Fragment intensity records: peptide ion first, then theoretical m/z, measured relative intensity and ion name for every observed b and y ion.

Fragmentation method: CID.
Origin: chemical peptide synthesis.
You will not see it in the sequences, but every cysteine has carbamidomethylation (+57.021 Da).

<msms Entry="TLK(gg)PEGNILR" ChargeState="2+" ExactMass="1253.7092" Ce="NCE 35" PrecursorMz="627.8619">
<mass>215.139 288.203 457.277 515.330 520.796 572.352 577.338 683.372 701.394 798.447 1040.585 1080.605</mass>
<int>5.0 1.0 81.0 1.0 88.0 4.0 3.0 2.0 1.0 100.0 12.0 2.0</int>
<annotation>"b2" "y2" "b3" "y4" "y8++" "y5" "y9++" "b5" "y6" "y7" "y8" "b9"</annotation>
</msms>

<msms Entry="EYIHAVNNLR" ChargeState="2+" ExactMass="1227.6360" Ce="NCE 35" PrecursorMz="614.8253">
<mass>288.203 293.113 402.246 406.197 412.230 414.206 468.772 516.289 543.256 550.304 615.357 686.394 713.362 823.453 827.405 936.537 941.448 1054.532</mass>
<int>3.0 10.0 4.0 2.0 88.0 1.0 33.0 33.0 18.0 8.0 4.0 100.0 11.0 57.0 2.0 7.0 2.0 3.0</int>
<annotation>"y2" "b2" "y3" "b3" "y7++" "b7++" "y8++" "y4" "b4" "y9++" "y5" "y6" "b6" "y7" "b7" "y8" "b8" "b9"</annotation>
</msms>

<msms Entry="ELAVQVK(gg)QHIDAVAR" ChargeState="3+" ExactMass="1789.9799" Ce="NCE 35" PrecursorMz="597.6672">
<mass>243.134 314.171 345.224 391.219 413.239 416.262 455.249 505.785 531.289 541.298 574.315 576.318 625.852 630.857 640.366 644.373 688.370 689.881 723.889 739.415 774.934 781.432 808.941 831.476</mass>
<int>6.0 6.0 1.0 6.0 4.0 7.0 13.0 1.0 14.0 3.0 1.0 89.0 100.0 1.0 3.0 6.0 1.0 96.0 2.0 48.0 43.0 5.0 1.0 1.0</int>
<annotation>"b2" "b3" "y3" "y7++" "b4" "y4" "y8++" "b8++" "y5" "b5" "b9++" "y9++" "y10++" "b10++" "b6" "y6" "b11++" "y11++" "b12++" "y12++" "y13++" "y7" "b14++" "y14++"</annotation>
</msms>

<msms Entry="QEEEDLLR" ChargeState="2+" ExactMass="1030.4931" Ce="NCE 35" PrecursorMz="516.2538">
<mass>175.119 258.108 258.661 288.203 387.151 387.703 401.287 452.225 631.221 645.357 744.305 774.399 857.389 903.442</mass>
<int>56.0 10.0 18.0 100.0 4.0 20.0 90.0 2.0 4.0 49.0 2.0 44.0 4.0 5.0</int>
<annotation>"y1" "b2" "y4++" "y2" "b3" "y6++" "y3" "y7++" "b5" "y5" "b6" "y6" "b7" "y7"</annotation>
</msms>

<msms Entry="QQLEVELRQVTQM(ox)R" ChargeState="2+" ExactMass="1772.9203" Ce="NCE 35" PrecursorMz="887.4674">
<mass>524.290 638.346 702.867 823.438 1047.573</mass>
<int>66.7 66.7 33.3 100.0 66.7</int>
<annotation>"y8++" "y10++" "y11++" "y13++" "y8"</annotation>
</msms>

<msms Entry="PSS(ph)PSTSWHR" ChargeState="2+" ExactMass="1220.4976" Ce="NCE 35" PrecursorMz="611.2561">
<mass>352.090 519.214 562.730 585.289 686.337 870.422</mass>
<int>3.0 3.0 100.0 2.0 1.0 6.0</int>
<annotation>"b3" "y8++" "y9++" "y4" "y5" "y7"</annotation>
</msms>

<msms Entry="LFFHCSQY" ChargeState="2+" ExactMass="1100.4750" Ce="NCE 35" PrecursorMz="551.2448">
<mass>182.081 261.160 460.708 792.350 841.330 920.408</mass>
<int>9.0 2.0 100.0 3.0 5.0 20.0</int>
<annotation>"y1" "b2" "b7++" "b6" "y6" "b7"</annotation>
</msms>

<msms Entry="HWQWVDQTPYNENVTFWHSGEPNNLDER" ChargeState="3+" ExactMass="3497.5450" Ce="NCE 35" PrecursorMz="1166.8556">
<mass>419.188 452.204 532.273 541.246 565.757 634.287 638.283 646.315 671.304 727.326 728.326 737.352 760.358 792.847 800.861 849.868 851.384 852.379 857.411 899.403 900.919 949.926 957.940 980.437 986.454 1022.461 1023.461 1043.475 1079.483 1081.485 1116.500 1130.507 1178.538 1185.030 1209.541 1228.546 1257.057 1260.065 1267.566 1321.578 1324.094 1341.601 1370.104 1381.608 1427.126 1431.142 1453.646 1455.644 1484.147 1524.181 1540.689 1584.687 1588.211 1598.203 1600.714 1662.724 1681.250 1698.729 1701.762 1797.798 1800.830 1898.846 1914.873</mass>
<int>6.0 6.0 3.0 2.0 1.0 10.0 8.0 3.0 2.0 6.0 2.0 15.0 3.0 4.0 11.0 4.0 20.0 40.0 68.0 9.0 4.0 5.0 18.0 19.0 7.0 8.0 3.0 34.0 8.0 42.0 9.0 48.0 2.0 6.0 100.0 15.0 2.0 18.0 44.0 46.0 19.0 7.0 4.0 55.0 9.0 43.0 26.0 5.0 5.0 75.0 8.0 7.0 47.0 86.0 11.0 9.0 10.0 5.0 13.0 13.0 2.0 6.0 2.0</int>
<annotation>"y3" "b3" "y4" "b8++" "y10++" "y11++" "b4" "y5" "b10++" "y12++" "b11++" "b5" "y6" "b12++" "y13++" "b13++" "y14++" "b6" "y7" "b14++" "y15++" "b15++" "y16++" "b7" "y8" "y17++" "b16++" "y9" "y18++" "b8" "b17++" "y10" "b9" "b18++" "y20++" "b19++" "b20++" "y21++" "y11" "b21++" "y22++" "b10" "b22++" "y23++" "b23++" "y24++" "y12" "b11" "b24++" "y25++" "b25++" "b12" "y26++" "b26++" "y13" "b27++" "y27++" "b13" "y14" "b14" "y15" "b15" "y16"</annotation>
</msms>

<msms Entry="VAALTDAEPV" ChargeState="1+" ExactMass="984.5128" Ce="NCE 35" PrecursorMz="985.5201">
<mass>571.309 631.293 642.346 771.388 868.441 886.452</mass>
<int>3.0 2.0 4.0 100.0 5.0 4.0</int>
<annotation>"b6" "y6" "b7" "b8" "b9" "y9"</annotation>
</msms>

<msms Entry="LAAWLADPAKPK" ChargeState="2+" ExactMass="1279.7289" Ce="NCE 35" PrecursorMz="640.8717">
<mass>185.128 244.166 256.166 328.192 372.261 442.245 443.298 513.293 519.293 540.350 548.811 555.329 567.819 584.330 626.366 655.377 726.414 741.393 838.446 839.499 909.483 1025.578 1037.578 1096.615 1134.631</mass>
<int>2.0 23.0 5.0 1.0 4.0 21.0 6.0 25.0 4.0 100.0 40.0 23.0 3.0 16.0 13.0 17.0 62.0 41.0 11.0 48.0 6.0 13.0 61.0 5.0 3.0</int>
<annotation>"b2" "y2" "b3" "y6++" "y3" "b4" "y4" "y9++" "b10++" "y5" "y10++" "b5" "b11++" "y11++" "b6" "y6" "y7" "b7" "b8" "y8" "b9" "y9" "b10" "y10" "b11"</annotation>
</msms>